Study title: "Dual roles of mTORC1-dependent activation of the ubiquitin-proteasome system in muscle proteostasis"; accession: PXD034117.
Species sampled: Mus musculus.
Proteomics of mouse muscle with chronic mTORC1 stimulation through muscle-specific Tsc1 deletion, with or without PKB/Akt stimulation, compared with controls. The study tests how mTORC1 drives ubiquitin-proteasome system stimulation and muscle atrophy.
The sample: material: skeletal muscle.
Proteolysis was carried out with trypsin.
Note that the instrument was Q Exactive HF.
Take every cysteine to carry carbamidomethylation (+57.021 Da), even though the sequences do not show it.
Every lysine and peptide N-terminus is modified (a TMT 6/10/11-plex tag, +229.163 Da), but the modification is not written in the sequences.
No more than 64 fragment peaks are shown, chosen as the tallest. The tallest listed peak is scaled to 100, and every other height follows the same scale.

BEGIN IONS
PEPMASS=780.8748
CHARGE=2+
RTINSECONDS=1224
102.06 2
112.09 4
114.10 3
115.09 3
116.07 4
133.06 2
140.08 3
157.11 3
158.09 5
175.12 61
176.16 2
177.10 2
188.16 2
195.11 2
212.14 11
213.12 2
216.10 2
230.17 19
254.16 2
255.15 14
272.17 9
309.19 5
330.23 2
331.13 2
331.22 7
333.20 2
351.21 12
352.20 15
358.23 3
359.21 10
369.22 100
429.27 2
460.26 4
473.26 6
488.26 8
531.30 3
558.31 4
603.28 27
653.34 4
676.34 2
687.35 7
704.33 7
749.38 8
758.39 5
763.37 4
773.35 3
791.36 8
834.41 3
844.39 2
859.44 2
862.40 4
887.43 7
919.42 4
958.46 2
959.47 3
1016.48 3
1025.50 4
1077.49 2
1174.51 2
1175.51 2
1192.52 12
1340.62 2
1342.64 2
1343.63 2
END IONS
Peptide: EEDTSAGTGDPPR
Est. probability: 99%
Modifications: only the fixed ones; Theoretical neutral mass: 1559.7266 Da; Matched intensity: 77%; Cleavages seen: 11 of 12; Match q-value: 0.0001; Source protein: Ubiquitin carboxyl-terminal hydrolase 5 (Usp5, P56399); Residues: 81-93; Species: Mus musculus
Ion assignments: y3 (369.22), y1 (175.12), b3 (603.28), tag ion (230.17), y3-NH3 (352.20), y2-NH3 (255.15), y3-H2O (351.21), b10 (1192.52), b1 (359.21), y2 (272.17), b5 (791.36), b2 (488.26), a1 (331.22), b4 (704.33), y1-NH3 (158.09), a2 (460.26), b6 (862.40), a5 (763.37), imm. R-NH3 (112.09), b7 (919.42), b5-H2O (773.35), a6 (834.41), y1-H2O (157.11), internal SAG (216.10), internal PP (195.11), a4 (676.34), imm. E (102.06), b10-H2O M+1 (1175.51), b9 (1077.49), y10 (958.46), y2-H2O (254.16), b6-H2O (844.39), internal GTGD (331.13), b10-H2O (1174.51)